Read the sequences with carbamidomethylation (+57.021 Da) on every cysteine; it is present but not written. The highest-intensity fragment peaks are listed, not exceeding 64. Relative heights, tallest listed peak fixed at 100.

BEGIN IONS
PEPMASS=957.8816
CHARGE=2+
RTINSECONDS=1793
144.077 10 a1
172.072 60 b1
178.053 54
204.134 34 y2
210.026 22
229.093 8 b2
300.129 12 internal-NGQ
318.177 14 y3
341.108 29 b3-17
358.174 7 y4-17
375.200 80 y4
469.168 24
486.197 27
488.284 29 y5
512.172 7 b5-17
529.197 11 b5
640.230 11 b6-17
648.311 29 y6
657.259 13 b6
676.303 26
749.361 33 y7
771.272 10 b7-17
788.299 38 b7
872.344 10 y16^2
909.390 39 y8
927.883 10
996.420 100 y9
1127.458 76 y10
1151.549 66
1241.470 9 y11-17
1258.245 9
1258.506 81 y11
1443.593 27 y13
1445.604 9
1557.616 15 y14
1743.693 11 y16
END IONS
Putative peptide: (carb)-QGENGQMMSCTCLGNGK (favoured)
Measured neutral mass: 1913.749 Da

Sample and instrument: Source organism: Homo sapiens. The digesting enzyme was trypsin. Fragmentation mode: HCD.